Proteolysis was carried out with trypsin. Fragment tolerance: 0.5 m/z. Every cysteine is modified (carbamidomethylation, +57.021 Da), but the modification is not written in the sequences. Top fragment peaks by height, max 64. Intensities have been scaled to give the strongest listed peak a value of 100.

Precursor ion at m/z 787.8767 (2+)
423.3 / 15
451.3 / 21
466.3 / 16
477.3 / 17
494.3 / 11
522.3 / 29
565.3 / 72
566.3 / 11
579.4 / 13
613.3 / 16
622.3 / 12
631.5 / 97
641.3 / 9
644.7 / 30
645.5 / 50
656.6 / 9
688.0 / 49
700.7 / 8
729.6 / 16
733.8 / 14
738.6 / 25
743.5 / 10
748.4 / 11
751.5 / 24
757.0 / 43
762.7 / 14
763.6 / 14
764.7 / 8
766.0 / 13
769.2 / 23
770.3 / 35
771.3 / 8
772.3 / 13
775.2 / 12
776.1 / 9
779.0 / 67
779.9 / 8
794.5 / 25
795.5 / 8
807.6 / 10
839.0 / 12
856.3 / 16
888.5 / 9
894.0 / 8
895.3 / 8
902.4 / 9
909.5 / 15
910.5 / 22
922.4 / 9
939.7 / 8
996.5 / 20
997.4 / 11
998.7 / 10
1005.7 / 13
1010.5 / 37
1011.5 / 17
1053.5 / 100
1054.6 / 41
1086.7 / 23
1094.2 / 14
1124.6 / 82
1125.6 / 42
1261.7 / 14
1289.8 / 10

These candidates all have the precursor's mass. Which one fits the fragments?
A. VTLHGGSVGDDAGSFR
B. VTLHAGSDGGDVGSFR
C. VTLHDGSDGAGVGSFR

B, that is, VTLHAGSDGGDVGSFR. b and y ions with a match: 11 for A, 17 for B and 13 for C.

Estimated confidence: very high
Peak annotations: 466.3 is y4; 565.3 is y5; 794.5 is y8; 909.5 is y9; 996.5 is y10; 1053.5 is y11; 1124.6 is y12; 1261.7 is y13; 631.5 is y13^2; 688.0 is y14^2; 738.6 is y15^2; 451.3 is b4; 522.3 is b5; 579.4 is b6; 1010.5 is b11; 700.7 is b15^2; 423.3 is a4; 494.3 is a5; 779.0 is precursor-18^2; 566.3 is y5 13C; 795.5 is y8 13C; 997.4 is y10 13C; 1011.5 is b11 13C; 1054.6 is y11 13C; 1125.6 is y12 13C